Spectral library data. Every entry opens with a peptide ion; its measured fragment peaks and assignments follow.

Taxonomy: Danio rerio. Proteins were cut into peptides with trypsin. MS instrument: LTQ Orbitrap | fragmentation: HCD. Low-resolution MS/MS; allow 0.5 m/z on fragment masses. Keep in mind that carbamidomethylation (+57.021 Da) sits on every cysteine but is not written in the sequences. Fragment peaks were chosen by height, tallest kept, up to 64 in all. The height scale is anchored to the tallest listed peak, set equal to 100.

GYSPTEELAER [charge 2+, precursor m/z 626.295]
136.1 15 immonium Y
175.2 12 y(1)
185.1 8
193.1 52 a(2)
194.1 9
199.2 9
201.1 6
213.2 6
221.1 40 b(2)
244.1 6
263.2 5
281.2 5
301.4 5
308.2 13 b(3)
309.2 7
375.3 9 y(3)
376.2 5
383.3 7
405.9 8
473.0 100 y(8)++
473.9 10
480.4 7
488.3 17 y(4)
498.4 7
507.6 49 y(9)-H2O++
516.1 10
516.8 15
553.3 10
582.4 10
595.2 12
604.5 10
608.7 13
617.3 41
618.2 12
702.9 5
746.2 25
747.4 18
763.4 7
774.4 4
777.0 5
824.4 6
825.3 4
847.4 24 y(7)
848.4 21
849.4 7
858.4 5
941.4 5
942.5 4
944.4 53 y(8)
945.4 58
946.4 9
978.6 3
1018.5 6
1024.6 4
1031.6 14 y(9)
1032.5 23
1033.5 6
1042.4 4
1115.6 1
1139.6 2
1140.6 3
1143.4 1
1161.6 1
1215.5 1
Probability: 99%